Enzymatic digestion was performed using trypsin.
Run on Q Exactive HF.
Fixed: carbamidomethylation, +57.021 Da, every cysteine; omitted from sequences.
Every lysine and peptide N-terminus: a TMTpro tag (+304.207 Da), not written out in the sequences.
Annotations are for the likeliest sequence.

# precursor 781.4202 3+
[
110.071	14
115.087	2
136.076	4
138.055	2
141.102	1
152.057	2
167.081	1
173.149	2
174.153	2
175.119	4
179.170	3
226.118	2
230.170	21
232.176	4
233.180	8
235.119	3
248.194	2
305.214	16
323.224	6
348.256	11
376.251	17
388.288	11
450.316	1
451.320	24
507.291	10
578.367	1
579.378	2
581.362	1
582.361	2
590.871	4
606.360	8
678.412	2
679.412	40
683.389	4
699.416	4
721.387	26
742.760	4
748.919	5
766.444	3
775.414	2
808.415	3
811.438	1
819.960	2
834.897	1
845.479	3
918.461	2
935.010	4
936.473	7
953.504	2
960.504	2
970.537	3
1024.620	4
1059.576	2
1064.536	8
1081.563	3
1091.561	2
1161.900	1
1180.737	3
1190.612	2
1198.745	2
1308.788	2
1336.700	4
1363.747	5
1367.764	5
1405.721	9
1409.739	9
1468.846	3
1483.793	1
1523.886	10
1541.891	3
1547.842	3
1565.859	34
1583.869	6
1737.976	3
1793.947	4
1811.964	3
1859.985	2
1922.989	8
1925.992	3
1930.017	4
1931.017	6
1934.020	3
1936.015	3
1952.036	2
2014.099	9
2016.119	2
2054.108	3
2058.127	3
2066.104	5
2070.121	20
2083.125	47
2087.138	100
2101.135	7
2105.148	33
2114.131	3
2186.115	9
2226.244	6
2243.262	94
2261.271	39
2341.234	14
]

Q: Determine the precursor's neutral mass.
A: 2341.239 Da; that is (m/z − 1.00728) times 3.

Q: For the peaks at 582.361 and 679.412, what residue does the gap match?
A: Subtraction gives 97.051, which matches the residue mass of proline (P) (97.053).

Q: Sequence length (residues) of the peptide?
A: Residues: 12.

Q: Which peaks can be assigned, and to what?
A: 451.32 y1 +K, 582.36 y2 +M, 679.41 y3 +P, 811.44 y8++, 376.25 b1 +A, 507.29 b2 +M, 606.36 b3 +V, 721.39 b4 +D, 808.42 b5 +S, 936.47 b6 +Q, 1064.54 b7 +Q, 748.92 b8++ +K, 1180.74 y5-H3PO4, 590.87 y5-H3PO4++, 1308.79 y6-H3PO4, 1523.89 y8-H3PO4, 819.96 y9-H3PO4++, 1737.98 y10-H3PO4, 935.01 y11-H3PO4++, 918.46 b6-H2O, 1565.86 b9-H3PO4, 1793.95 b11-H3PO4, 348.26 a1, 578.37 a3, 775.41 p-H2O+++, 305.21 whole tag

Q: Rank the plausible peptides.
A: AMVDSQQKS[+79.9663]PMK
Confidence: 99%

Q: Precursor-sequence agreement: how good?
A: Theoretical m/z = 781.4192, thus error = +1.3 ppm.

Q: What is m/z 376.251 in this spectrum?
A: The annotation at m/z 376.251 is b1, which stands for the first residue (A), charge 1+.

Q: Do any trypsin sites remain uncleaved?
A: The number of missed sites is 1: after K8.